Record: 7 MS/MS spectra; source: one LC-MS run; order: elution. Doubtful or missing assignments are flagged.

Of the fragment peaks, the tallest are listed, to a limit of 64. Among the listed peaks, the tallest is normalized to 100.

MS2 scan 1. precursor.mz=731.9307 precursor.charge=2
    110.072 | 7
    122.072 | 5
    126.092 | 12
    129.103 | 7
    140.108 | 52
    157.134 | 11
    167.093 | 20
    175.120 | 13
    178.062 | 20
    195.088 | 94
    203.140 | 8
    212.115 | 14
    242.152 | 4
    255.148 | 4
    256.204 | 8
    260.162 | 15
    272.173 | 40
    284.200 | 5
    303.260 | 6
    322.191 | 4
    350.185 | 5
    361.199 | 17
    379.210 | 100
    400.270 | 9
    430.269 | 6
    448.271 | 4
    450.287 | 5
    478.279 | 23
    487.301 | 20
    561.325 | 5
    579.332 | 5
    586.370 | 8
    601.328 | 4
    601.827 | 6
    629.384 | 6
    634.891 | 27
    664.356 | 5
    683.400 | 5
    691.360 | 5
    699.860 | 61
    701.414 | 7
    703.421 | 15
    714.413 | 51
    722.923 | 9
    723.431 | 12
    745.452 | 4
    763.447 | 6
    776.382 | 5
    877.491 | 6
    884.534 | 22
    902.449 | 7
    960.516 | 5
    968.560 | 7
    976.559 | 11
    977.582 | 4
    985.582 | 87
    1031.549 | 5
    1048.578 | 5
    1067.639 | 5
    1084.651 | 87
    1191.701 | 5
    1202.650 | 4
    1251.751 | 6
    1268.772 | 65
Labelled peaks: [(175.12, "y(1) +R"), (272.17, "y(2) +P"), (400.27, "y(3) +K"), (487.30, "y(4) +S"), (586.37, "y(5) +V"), (884.53, "y(7) +K(prop)N"), (985.58, "y(8) +T"), (1084.65, "y(9) +V"), (1268.77, "y(10) +K(prop)"), (634.89, "y(10)²⁺"), (703.42, "y(11)²⁺ +H"), (195.09, "b(2) +GH"), (379.21, "b(3) +K(prop)"), (478.28, "b(4) +V"), (579.33, "b(5) +T"), (763.45, "b(6) +K(prop)"), (877.49, "b(7) +N"), (976.56, "b(8) +V"), (255.15, "y(2)-NH3"), (968.56, "y(8)-NH3"), (1251.75, "y(10)-NH3"), (361.20, "b(3)-H2O"), (167.09, "a(2)"), (450.29, "a(4)"), (722.92, "precursor-H2O²⁺"), (256.20, "internal K(prop)V-CO"), (284.20, "internal K(prop)V"), (322.19, "internal HK(prop)"), (110.07, "imm(H)"), (723.43, "precursor-H2O²⁺ 13C")]
Peptide call: GHK(prop)VTK(prop)NVSKPR
How sure: high
Molecular formula: C64H111N21O18; Calculated monoisotopic mass: 1461.8416 Da

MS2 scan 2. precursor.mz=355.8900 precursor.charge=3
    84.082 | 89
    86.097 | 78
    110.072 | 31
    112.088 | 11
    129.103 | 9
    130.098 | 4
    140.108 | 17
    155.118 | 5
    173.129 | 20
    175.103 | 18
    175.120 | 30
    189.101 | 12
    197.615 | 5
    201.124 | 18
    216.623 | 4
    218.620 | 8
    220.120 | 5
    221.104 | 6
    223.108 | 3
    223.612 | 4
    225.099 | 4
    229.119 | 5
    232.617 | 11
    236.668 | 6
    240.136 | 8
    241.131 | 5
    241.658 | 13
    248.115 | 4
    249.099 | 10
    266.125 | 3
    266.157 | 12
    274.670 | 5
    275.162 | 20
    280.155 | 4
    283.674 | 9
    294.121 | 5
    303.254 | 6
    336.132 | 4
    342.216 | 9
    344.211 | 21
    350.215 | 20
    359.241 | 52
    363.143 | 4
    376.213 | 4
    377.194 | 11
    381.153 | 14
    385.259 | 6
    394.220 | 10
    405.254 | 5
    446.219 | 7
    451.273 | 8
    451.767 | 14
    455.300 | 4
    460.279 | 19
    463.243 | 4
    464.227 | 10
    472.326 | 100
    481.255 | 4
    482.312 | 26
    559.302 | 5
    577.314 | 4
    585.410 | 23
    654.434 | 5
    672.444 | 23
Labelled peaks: [(175.12, "y(1) +R"), (359.24, "y(2) +K(prop)"), (472.33, "y(3) +L"), (236.67, "y(3)²⁺"), (585.41, "y(4) +L"), (672.44, "y(5) +S"), (405.25, "y(6)²⁺ +H"), (394.22, "b(3) +KQH"), (197.62, "b(3)²⁺"), (481.26, "b(4) +S"), (241.13, "b(4)²⁺"), (342.22, "y(2)-NH3"), (455.30, "y(3)-NH3"), (654.43, "y(5)-H2O"), (460.28, "y(7)-H2O²⁺"), (240.14, "b(2)-NH3"), (376.21, "b(3)-H2O"), (377.19, "b(3)-NH3"), (189.10, "b(3)-NH3²⁺"), (463.24, "b(4)-H2O"), (464.23, "b(4)-NH3"), (232.62, "b(4)-NH3²⁺"), (577.31, "b(5)-NH3"), (350.22, "precursor-NH3³⁺"), (173.13, "internal SL-CO"), (201.12, "internal SL"), (225.10, "internal HS"), (266.13, "internal QH"), (84.08, "imm(K-NH3)"), (86.10, "imm(L/I)"), (110.07, "imm(H)"), (112.09, "imm(R-NH3)")]
Peptide call: KQHSLLK(prop)R
How sure: high
Molecular formula: C47H84N16O12; Calculated monoisotopic mass: 1064.6455 Da

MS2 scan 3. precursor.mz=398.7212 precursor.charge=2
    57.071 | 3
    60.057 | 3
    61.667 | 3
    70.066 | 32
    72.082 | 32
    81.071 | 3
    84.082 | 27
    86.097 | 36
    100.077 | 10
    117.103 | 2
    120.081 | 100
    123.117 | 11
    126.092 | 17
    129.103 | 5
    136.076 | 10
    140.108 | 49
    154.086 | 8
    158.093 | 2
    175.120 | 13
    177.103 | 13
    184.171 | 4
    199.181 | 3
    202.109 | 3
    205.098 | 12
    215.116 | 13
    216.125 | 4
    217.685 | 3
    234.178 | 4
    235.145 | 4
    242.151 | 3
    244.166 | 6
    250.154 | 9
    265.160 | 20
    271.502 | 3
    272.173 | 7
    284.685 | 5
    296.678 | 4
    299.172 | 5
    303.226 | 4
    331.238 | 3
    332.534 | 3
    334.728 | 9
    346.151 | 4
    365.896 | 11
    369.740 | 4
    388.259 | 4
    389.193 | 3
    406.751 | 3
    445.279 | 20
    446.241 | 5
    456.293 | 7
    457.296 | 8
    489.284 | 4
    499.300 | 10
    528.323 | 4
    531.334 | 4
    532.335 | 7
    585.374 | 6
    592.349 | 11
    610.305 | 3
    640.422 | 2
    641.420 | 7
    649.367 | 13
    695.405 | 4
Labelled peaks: [(331.24, "y(2) +K(prop)K"), (388.26, "y(3) +G"), (445.28, "y(4) +G"), (592.35, "y(5) +F"), (296.68, "y(5)²⁺"), (649.37, "y(6) +G"), (205.10, "b(2) +FG"), (129.10, "y(1)-H2O"), (177.10, "a(2)"), (299.17, "internal GGK(prop)"), (446.24, "internal FGGK(prop)"), (84.08, "imm(K-NH3)"), (120.08, "imm(F)")]
Peptide call: FGFGGK(prop)K
How sure: moderate

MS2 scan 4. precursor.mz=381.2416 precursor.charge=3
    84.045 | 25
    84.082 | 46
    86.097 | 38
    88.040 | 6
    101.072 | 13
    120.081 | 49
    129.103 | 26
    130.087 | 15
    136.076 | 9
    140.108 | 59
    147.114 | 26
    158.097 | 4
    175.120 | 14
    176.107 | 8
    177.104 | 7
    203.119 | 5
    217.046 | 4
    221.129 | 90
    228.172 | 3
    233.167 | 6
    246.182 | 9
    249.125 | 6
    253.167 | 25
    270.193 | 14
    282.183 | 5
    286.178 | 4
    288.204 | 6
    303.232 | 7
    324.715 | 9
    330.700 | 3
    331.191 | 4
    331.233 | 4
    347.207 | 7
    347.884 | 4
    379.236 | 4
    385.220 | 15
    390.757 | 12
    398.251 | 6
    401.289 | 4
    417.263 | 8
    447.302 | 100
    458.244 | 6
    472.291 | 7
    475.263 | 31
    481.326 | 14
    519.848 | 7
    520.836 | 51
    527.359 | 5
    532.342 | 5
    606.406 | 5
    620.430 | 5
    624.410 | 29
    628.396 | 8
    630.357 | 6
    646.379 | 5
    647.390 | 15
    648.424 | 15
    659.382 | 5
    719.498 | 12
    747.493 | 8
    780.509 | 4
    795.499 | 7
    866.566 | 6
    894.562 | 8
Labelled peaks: [(147.11, "y(1) +K"), (246.18, "y(2) +V"), (527.36, "y(4) +PK(prop)"), (624.41, "y(5) +P"), (780.51, "y(6) +R"), (390.76, "y(6)²⁺"), (447.30, "y(7)²⁺ +L"), (520.84, "y(8)²⁺ +F"), (249.13, "b(2) +TF"), (129.10, "y(1)-H2O"), (130.09, "y(1)-NH3"), (228.17, "y(2)-H2O"), (221.13, "a(2)"), (270.19, "internal LR"), (282.18, "internal PK(prop)"), (379.24, "internal PPK(prop)"), (417.26, "internal FLR"), (84.08, "imm(K-NH3)"), (86.10, "imm(L/I)"), (120.08, "imm(F)")]
Peptide call: TFLRPPK(prop)VK
How sure: high
Molecular formula: C55H92N14O12; Calculated monoisotopic mass: 1140.7019 Da

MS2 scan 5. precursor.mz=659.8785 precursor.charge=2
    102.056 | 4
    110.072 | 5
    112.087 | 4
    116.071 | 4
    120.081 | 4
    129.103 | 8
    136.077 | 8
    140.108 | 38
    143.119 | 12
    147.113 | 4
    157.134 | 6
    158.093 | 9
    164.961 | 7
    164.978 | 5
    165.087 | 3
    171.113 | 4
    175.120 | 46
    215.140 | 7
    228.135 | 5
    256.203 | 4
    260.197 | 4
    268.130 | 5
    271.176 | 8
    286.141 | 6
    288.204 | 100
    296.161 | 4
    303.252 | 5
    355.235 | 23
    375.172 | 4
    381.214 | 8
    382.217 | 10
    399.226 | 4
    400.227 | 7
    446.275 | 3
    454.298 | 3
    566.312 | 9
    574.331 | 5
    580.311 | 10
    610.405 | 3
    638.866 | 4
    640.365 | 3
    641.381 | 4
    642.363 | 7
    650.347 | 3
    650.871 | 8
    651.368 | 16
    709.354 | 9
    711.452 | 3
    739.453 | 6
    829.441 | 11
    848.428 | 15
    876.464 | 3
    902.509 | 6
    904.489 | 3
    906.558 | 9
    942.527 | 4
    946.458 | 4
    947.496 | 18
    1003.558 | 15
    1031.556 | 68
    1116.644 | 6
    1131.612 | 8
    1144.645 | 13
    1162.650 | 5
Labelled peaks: [(175.12, "y(1) +R"), (288.20, "y(2) +L"), (580.31, "y(4) +YE"), (709.35, "y(5) +E"), (171.11, "b(2) +GL"), (355.24, "b(3) +K(prop)"), (610.41, "b(5) +VR"), (739.45, "b(6) +E"), (902.51, "b(7) +Y"), (1031.56, "b(8) +E"), (1144.65, "b(9) +L"), (158.09, "y(1)-NH3"), (271.18, "y(2)-NH3"), (848.43, "y(6)-NH3"), (947.50, "y(7)-NH3"), (1131.61, "y(8)-NH3"), (566.31, "y(8)-NH3²⁺"), (143.12, "a(2)"), (711.45, "a(6)"), (1003.56, "a(8)"), (1116.64, "a(9)"), (650.87, "precursor-H2O²⁺"), (651.37, "precursor-NH3²⁺"), (102.06, "imm(E)"), (112.09, "imm(R-NH3)"), (136.08, "imm(Y)")]
Peptide call: GLK(prop)VREYELR
How sure: high
Molecular formula: C59H99N17O17; Calculated monoisotopic mass: 1317.7405 Da

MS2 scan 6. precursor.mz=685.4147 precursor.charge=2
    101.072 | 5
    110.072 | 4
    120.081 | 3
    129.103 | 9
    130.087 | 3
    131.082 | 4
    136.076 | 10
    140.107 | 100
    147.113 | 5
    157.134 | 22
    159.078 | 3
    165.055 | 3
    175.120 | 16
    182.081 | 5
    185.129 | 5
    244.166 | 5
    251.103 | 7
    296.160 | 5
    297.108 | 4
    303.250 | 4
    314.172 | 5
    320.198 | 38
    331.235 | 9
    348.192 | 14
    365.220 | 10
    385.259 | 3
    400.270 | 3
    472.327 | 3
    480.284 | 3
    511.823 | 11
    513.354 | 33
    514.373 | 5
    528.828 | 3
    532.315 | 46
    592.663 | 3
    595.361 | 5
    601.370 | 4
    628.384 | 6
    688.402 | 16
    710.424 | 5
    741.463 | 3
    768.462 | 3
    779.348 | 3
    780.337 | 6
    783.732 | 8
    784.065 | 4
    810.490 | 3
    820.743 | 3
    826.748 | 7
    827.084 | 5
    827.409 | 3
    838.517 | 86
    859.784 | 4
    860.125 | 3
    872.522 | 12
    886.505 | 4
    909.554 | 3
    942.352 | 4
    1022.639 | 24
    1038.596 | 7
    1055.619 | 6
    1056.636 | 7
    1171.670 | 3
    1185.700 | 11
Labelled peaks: [(147.11, "y(1) +K"), (244.17, "y(2) +P"), (400.27, "y(3) +R"), (513.35, "y(4) +L"), (628.38, "y(5) +D"), (741.46, "y(6) +L"), (838.52, "y(7) +P"), (1022.64, "y(8) +K(prop)"), (511.82, "y(8)²⁺"), (1185.70, "y(9) +Y"), (348.19, "b(2) +K(prop)Y"), (532.32, "b(3) +K(prop)"), (129.10, "y(1)-H2O"), (130.09, "y(1)-NH3"), (157.13, "a(1)"), (320.20, "a(2)"), (595.36, "internal PLDLR"), (136.08, "imm(Y)")]
Peptide call: K(prop)YK(prop)PLDLRPK
How sure: high
Molecular formula: C65H108N16O16; Calculated monoisotopic mass: 1368.8129 Da

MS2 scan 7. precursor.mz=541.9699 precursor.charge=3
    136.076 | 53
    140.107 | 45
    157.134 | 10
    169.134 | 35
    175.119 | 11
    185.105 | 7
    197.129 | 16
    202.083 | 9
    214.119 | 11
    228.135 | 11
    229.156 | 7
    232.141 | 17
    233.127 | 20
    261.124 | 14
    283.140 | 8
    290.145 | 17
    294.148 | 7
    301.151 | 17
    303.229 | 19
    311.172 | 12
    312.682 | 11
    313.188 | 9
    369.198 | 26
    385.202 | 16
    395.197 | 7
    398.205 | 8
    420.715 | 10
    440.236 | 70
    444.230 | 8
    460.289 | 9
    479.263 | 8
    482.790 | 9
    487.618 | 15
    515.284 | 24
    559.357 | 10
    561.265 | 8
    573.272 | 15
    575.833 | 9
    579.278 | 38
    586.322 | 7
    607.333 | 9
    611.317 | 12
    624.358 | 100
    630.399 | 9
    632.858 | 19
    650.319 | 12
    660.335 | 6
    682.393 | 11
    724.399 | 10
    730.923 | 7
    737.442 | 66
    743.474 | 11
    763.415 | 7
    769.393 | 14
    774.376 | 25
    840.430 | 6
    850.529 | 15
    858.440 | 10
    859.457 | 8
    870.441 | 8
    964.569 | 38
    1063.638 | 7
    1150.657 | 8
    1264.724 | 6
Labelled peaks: [(175.12, "y(1) +R"), (232.14, "y(2) +G"), (369.20, "y(3) +H"), (185.11, "y(3)²⁺"), (440.24, "y(4) +A"), (624.36, "y(5) +K(prop)"), (312.68, "y(5)²⁺"), (737.44, "y(6) +L"), (850.53, "y(7) +I"), (964.57, "y(8) +N"), (482.79, "y(8)²⁺"), (1063.64, "y(9) +V"), (1150.66, "y(10) +S"), (575.83, "y(10)²⁺"), (1264.72, "y(11) +N"), (632.86, "y(11)²⁺"), (682.39, "y(12)²⁺ +V"), (730.92, "y(13)²⁺ +P"), (487.62, "y(13)³⁺"), (261.12, "b(2) +YP"), (561.27, "b(5) +VNS"), (660.34, "b(6) +V"), (774.38, "b(7) +N"), (607.33, "y(5)-NH3"), (870.44, "b(8)-NH3"), (233.13, "a(2)"), (169.13, "internal PV-CO"), (197.13, "internal PV"), (202.08, "internal NS"), (214.12, "internal VN"), (228.14, "internal NI"), (283.14, "internal VNS-H2O"), (301.15, "internal VNS"), (311.17, "internal PVN"), (398.21, "internal PVNS"), (611.32, "internal PVNSVN"), (136.08, "imm(Y)")]
Peptide call: YPVNSVNILK(prop)AHGR
How sure: high
Molecular formula: C73H118N22O20; Calculated monoisotopic mass: 1622.8893 Da

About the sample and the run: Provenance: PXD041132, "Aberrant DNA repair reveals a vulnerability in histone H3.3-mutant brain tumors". Organism(s): Homo sapiens. Sample details: strain: U2OS; material: cells (histone gel bands from total extract). Protease: trypsin. The instrument in this experiment was Q Exactive HF; ions were fragmented by HCD.